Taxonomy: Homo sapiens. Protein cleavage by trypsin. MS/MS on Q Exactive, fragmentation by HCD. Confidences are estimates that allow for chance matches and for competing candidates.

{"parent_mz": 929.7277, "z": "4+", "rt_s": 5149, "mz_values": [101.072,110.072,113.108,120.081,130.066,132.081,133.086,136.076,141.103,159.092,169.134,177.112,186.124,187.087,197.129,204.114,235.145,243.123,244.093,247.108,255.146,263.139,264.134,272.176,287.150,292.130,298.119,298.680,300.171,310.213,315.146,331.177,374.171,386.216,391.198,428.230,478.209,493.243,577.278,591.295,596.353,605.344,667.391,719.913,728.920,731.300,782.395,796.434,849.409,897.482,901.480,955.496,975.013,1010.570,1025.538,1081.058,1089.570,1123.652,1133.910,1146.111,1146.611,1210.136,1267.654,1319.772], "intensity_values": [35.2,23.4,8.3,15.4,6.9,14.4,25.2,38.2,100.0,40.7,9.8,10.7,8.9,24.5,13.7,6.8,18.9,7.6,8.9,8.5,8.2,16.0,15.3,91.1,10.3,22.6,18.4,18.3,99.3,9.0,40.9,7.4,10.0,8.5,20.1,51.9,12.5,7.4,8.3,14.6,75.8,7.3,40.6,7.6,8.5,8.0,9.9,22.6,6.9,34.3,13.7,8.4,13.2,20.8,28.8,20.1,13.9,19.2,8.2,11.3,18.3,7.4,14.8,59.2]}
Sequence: IWQYVYSK[GG]DQLQTFSEEHPVLLTEAPLNPR - near certain, 99%
Molecular formula: C170H255N43O51; Explained intensity: 78%; Backbone bonds with an ion: 20 of 29; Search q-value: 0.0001; Measured neutral mass: 3714.882 Da; Order not fixed by the main ion series: I1-W2, V5-K8, S15-E17, P19-V20, P26-L27, P29-R30
Peak identities: 272.176 = y2; 386.216 = y3; 596.353 = y5; 298.680 = y5(2+); 667.391 = y6; 796.434 = y7; 897.482 = y8; 1010.570 = y9; 1123.652 = y10; 1319.772 = y12; 728.920 = y13(2+); 901.480 = y16(2+); 975.013 = y17(2+); 1025.538 = y18(2+); 1089.570 = y19(2+); 1146.111 = y20(2+); 1210.136 = y21(2+); 1267.654 = y22(2+); 300.171 = b2; 428.230 = b3; 591.295 = b4; 255.146 = y2-17; 719.913 = y13-18(2+); 1081.058 = y19-17(2+); 169.134 = PV-28 internal; 197.129 = PV internal; 235.145 = YV-28 internal; 244.093 = DQ internal; 263.139 = YV internal; 264.134 = QY-28 internal; 287.150 = WQ-28 internal; 292.130 = QY internal; 310.213 = PVL internal; 315.146 = WQ internal; 391.198 = QYV internal; 478.209 = WQY internal; 493.243 = YSK[GG] internal; 577.278 = WQYV internal; 101.072 = imm Q; 110.072 = imm H; 120.081 = imm F; 136.076 = imm Y; 159.092 = imm W; 1146.611 = y20(2+) M+1